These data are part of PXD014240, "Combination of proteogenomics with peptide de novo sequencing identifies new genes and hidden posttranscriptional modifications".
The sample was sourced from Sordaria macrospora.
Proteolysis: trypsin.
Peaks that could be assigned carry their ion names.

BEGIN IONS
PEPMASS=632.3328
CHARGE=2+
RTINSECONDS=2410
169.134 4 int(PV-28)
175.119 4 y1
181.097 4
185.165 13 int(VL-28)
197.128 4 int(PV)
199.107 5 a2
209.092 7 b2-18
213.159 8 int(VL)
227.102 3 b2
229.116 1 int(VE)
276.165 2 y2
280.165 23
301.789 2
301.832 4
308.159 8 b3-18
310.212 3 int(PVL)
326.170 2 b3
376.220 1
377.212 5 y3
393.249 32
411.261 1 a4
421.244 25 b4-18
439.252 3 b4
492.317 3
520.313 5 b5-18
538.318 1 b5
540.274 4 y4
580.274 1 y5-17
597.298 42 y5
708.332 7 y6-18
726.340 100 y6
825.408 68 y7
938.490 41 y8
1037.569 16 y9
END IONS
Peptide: EPVLVEGYTTR - 99%
Mass error: +0.3 ppm | From protein: Calcineurin-like phosphoesterase domain-containing protein (SMACR_01344, A0A8S8ZXE6) | Residues: 529-539 | Taxon: Sordaria macrospora | Precursor neutral mass: 1262.651 Da | Stretches of unproven order: E1-P2